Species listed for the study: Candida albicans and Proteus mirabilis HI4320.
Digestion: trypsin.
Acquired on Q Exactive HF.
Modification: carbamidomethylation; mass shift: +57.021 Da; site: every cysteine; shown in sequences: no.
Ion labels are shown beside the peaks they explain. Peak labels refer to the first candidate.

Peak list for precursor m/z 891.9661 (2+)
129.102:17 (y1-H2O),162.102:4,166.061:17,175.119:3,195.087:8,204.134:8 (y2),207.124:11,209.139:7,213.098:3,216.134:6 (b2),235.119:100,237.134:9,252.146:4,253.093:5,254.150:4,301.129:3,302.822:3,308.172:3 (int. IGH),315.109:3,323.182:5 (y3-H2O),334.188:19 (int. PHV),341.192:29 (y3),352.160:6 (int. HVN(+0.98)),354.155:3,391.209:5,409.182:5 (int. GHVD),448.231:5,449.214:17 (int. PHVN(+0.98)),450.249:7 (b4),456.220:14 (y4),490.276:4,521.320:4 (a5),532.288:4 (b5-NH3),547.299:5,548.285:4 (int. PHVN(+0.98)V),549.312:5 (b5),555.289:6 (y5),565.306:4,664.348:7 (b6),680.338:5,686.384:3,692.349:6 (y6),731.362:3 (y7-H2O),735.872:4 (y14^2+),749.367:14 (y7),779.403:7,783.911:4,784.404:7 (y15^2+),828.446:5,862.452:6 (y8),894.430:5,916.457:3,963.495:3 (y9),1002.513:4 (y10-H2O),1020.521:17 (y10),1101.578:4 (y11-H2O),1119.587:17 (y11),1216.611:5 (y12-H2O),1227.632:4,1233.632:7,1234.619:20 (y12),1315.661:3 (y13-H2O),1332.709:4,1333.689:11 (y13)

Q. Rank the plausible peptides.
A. SKPHVN(+0.98)VGTIGHVDHGK 99%

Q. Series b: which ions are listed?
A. b2, b4, b5 and b6.